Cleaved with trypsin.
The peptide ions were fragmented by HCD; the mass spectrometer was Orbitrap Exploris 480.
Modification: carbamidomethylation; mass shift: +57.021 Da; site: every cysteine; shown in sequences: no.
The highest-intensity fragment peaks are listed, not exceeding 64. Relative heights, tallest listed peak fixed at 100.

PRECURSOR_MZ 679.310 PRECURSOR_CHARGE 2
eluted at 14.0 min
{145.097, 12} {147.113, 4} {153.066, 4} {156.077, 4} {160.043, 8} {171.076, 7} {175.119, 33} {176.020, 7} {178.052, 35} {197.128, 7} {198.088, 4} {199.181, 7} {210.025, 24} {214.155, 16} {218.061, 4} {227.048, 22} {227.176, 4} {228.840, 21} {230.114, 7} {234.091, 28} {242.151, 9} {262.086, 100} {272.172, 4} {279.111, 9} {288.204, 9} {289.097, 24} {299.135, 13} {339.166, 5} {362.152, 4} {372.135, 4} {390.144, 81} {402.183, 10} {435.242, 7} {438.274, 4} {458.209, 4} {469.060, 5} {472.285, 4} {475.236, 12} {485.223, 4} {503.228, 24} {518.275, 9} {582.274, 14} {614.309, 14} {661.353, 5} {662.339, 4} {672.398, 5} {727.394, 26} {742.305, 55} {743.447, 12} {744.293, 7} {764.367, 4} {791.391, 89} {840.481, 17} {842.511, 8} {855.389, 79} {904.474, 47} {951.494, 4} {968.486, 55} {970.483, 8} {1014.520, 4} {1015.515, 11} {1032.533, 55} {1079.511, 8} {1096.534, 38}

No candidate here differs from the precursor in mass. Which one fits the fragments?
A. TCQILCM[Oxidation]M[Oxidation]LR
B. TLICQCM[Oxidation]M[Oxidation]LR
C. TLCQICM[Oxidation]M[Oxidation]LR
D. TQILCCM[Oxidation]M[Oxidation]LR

A, that is, TCQILCM[Oxidation]M[Oxidation]LR.

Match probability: 99%
Marked peaks: y1 at 175.119; IL-28 internal at 199.181; QI-28 internal at 214.155; IL internal at 227.176; a2 at 234.091; QI internal at 242.151; b2 at 262.086; y2 at 288.204; CQ internal at 289.097; a3 at 362.152; b3-18 at 372.135; b3 at 390.144; CQI internal at 402.183; y3 at 435.242; a4 at 475.236; b4-18 at 485.223; b4 at 503.228; y4-64 at 518.275; y4 at 582.274; y5 at 742.305; y6-64 at 791.391; y6 at 855.389; y7-64 at 904.474; y7 at 968.486; y8-64 at 1032.533; y8-17 at 1079.511; y8 at 1096.534